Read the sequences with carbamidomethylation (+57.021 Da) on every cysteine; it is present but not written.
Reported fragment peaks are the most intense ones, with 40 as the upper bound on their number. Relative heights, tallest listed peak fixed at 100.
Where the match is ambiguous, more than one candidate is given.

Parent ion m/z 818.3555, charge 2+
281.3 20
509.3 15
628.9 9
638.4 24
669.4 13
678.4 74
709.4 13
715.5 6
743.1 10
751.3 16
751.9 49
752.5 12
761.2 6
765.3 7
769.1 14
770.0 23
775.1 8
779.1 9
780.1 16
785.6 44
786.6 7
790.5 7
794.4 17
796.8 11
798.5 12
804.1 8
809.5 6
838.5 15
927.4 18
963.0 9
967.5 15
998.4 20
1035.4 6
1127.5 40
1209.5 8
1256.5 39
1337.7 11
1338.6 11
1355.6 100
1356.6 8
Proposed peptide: SLPENQEEAEEVFD 99%
Elemental formula: C69H102N16O30 | Explained intensity: 50% | Bonds covered: 8 of 13 | Source protein: Caveolae-associated protein 4 (Cavin4, A2AMM0) | Organism: Mus musculus | Neutral mass: 1634.696 Da | Termini: one end was not made by the enzyme | Stretches of unproven order: S1-E4, N5-Q6, F13-D14
Fragment annotation: 281.3 is y2; 509.3 is y4; 638.4 is y5; 669.4 is b6; 709.4 is y6; 798.5 is b7; 809.5 is precursor-H2O^2; 838.5 is y7; 927.4 is b8; 967.5 is y8; 998.4 is b9; 1127.5 is b10; 1209.5 is y10; 1256.5 is b11; 1337.7 is b12-H2O; 1355.6 is b12; 1356.6 is b12 isotope

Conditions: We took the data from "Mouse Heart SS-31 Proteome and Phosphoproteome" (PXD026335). The analysed material came from Mus musculus. Conditions of this sample: material: heart; extract: phosphopeptide enrichment (Fe-IMAC); method: LTQ Orbitrap Velos, CID ion trap MS/MS. The digesting enzyme was trypsin. Acquired with CID fragmentation. MS2 resolution: low (0.5 m/z tolerance).